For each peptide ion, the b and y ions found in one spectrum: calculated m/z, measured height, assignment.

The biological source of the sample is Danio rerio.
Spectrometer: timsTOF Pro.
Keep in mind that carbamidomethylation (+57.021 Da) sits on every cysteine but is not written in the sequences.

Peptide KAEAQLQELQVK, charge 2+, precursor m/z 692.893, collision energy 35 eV
246.181 14 y2
329.182 22 b3
374.240 100 y3
400.219 22 b4
487.324 30 y4
528.278 25 b5
616.366 26 y5
641.362 30 b6
744.425 50 y6
769.420 24 b7
857.509 31 y7
898.463 25 b8
985.568 47 y8
1011.547 13 b9
1056.605 24 y9
1139.605 12 b10
1185.647 11 y10
1238.674 4 b11
1256.684 5 y11

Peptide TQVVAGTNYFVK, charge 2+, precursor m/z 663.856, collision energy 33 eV
230.114 100 b2
246.181 42 y2
329.182 95 b3
393.250 33 y3
428.250 62 b4
499.287 38 b5
556.309 26 b6
556.313 23 y4
670.356 21 y5
771.400 43 b8
771.404 25 y6
828.425 50 y7
899.462 35 y8
998.531 21 y9
1097.599 57 y10

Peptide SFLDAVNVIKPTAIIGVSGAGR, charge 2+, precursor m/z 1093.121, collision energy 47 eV
534.256 83 b5
603.321 50 y7
716.405 100 y8
747.367 60 b7
846.436 73 b8
959.520 81 b9
1087.615 83 b10

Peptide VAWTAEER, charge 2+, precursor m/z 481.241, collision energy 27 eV
304.162 85 y2
357.192 18 b3
433.204 35 y3
458.240 45 b4
504.241 55 y4
605.289 100 y5
791.368 62 y6
862.405 75 y7

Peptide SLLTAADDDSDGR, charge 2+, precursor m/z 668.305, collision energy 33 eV
201.123 35 b2
314.207 43 b3
347.167 34 y3
415.255 36 b4
434.199 43 y4
486.292 20 b5
549.226 28 y5
557.329 20 b6
664.253 26 y6
779.280 88 y7
850.317 100 y8
921.354 48 y9
1022.402 50 y10
1135.486 8 y11

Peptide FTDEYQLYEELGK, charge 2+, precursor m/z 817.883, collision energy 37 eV
446.261 77 y4
493.193 67 b4
575.304 17 y5
656.256 21 b5
738.367 100 y6
851.451 85 y7
979.509 37 y8

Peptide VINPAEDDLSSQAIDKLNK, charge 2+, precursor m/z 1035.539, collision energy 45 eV
261.156 49 y2
327.203 93 b3
374.240 81 y3
424.255 16 b4
495.293 61 b5
502.335 71 y4
617.362 88 y5
624.335 85 b6
730.446 33 y6
739.362 75 b7
801.483 36 y7
854.389 38 b8
929.541 51 y8
967.473 16 b9
1016.573 100 y9
1054.505 14 b10
1103.605 26 y10
1216.690 13 y11
1331.717 43 y12
1340.633 32 b13